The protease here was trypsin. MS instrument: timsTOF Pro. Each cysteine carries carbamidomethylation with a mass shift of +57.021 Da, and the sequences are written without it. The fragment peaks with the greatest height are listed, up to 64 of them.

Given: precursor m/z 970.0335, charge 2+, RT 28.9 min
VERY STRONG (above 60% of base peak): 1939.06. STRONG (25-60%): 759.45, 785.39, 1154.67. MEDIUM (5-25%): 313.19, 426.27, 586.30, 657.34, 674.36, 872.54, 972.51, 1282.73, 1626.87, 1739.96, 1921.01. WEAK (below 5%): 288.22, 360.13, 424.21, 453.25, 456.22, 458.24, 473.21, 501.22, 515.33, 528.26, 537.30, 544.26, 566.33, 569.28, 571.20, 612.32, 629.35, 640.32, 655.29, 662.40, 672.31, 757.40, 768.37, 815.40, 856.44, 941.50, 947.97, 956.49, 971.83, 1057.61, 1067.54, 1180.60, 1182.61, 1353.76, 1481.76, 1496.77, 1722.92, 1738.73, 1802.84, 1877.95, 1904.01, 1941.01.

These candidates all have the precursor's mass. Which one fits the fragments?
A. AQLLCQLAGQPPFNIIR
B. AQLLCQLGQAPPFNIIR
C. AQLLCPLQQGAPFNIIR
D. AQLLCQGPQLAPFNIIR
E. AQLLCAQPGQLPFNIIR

Option E.

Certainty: near certain
Annotated peaks:
313.19	b3
360.13	int(CAQ)
426.27	b4
458.24	int(LLCA)
473.21	int(LCAQ)
515.33	y4
569.28	b5-NH3
586.30	b5
629.35	a6
640.32	b6-NH3
657.34	b6
662.40	y5
757.40	y13++
759.45	y6
768.37	b7-NH3
785.39	b7
872.54	y7
1057.61	y9
1067.54	b10
1154.67	y10
1180.60	b11
1282.73	y11
1353.76	y12
1496.77	y13-NH3
1626.87	y14
1722.92	y15-NH3
1739.96	y15
1939.06	parent